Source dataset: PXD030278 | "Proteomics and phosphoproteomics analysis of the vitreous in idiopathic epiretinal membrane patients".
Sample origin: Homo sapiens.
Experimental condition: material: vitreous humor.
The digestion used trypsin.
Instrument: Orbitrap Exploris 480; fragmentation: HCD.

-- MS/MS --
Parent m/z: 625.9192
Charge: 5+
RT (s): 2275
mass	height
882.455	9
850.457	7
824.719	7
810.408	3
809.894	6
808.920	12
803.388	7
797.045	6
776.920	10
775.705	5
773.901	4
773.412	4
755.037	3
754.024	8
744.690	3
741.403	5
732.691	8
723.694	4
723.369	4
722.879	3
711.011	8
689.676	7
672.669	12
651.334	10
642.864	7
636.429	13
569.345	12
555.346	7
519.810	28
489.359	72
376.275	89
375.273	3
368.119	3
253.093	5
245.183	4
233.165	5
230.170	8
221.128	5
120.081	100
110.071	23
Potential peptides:
1. [+229.1629]-LVRPEVDVM[+15.9949]C[+57.0215]TAFHDN[+0.9840]EETFLK[+229.1629] - 85%
Mods: a TMT 6/10/11-plex tag on the N-terminus, oxidation on M9, carbamidomethylation on C10, deamidation on N16 and a TMT 6/10/11-plex tag on K22
Mass error: -0.6 ppm
Backbone bonds with an ion: 13 of 21
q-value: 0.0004
Neutral mass: 3124.560 Da
Stretches of unproven order: L1-D7, T11-A12, H14-D15
Labelled peaks: 376.275 y1, 489.359 y2, 245.183 y2^2, 636.429 y3, 519.810 b7^2, 569.345 b8^2, 642.864 b9^2, 722.879 b10^2, 808.920 b12^2, 882.455 b13^2, 672.669 b15^3, 711.011 b16^3, 754.024 b17^3, 797.045 b18^3, 253.093 internal HD, 368.119 internal HDN[+0.9840], 110.071 imm(H), 120.081 imm(F), 230.170 tag ion